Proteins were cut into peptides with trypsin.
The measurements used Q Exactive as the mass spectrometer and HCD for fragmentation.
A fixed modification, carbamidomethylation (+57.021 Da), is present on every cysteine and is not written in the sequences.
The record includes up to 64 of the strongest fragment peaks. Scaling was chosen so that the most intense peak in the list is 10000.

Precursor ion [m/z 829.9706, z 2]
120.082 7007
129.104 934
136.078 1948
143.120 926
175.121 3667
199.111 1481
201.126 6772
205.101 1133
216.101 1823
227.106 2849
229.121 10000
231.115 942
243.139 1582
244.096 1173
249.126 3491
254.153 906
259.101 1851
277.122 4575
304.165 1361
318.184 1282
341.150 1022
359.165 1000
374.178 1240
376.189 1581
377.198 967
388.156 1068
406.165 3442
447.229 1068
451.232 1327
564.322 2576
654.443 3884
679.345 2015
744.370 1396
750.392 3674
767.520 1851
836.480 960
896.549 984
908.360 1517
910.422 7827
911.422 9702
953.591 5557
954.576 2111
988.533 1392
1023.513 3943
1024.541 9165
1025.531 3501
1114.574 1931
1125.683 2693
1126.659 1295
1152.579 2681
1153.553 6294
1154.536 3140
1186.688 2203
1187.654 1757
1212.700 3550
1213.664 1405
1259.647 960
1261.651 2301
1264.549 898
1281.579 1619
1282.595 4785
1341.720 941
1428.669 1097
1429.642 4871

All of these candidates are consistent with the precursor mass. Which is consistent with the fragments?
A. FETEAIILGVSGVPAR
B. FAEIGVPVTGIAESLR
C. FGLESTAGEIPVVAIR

C; FGLESTAGEIPVVAIR.

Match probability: 99%
Fragment annotation: {"175.121": "y1", "654.443": "y6", "767.520": "y7", "896.549": "y8", "953.591": "y9", "1125.683": "y11", "1212.700": "y12", "1341.720": "y13", "205.101": "b2", "318.184": "b3", "447.229": "b4", "120.082": "imm. F"}